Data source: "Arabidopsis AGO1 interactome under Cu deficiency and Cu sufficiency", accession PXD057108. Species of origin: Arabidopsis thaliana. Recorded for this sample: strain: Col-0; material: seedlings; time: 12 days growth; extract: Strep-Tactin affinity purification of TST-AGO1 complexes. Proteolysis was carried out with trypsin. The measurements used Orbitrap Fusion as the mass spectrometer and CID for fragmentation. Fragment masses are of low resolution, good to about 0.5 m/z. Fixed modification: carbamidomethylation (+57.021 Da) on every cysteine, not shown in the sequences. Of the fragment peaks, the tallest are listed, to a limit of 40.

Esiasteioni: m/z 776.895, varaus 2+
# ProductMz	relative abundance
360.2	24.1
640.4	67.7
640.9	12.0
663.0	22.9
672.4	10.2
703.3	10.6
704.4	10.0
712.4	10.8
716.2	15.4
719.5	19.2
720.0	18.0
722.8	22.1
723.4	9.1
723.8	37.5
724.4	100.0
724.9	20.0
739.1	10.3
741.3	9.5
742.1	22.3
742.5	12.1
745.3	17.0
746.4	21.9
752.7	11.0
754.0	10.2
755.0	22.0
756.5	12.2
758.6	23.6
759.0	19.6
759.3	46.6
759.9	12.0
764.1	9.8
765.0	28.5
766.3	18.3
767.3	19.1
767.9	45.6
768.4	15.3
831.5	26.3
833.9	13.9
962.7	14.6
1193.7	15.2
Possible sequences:
* ASDFGLMKIDDKGR (90%)
Modified residues: none | Calculated monoisotopic mass: 1551.7715 Da | Bond coverage: 5 of 13 | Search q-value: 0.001 | Observed mass: 1551.775 Da | Residues the ladder does not order: A1-D3, F4-L6, I9-D11, K12-R14
Identified fragments: y3 at 360.2, y6 at 703.3, y7 at 831.5, y8 at 962.7, y11^2+ at 640.4, b11 at 1193.7, prec-H2O^2+ at 767.9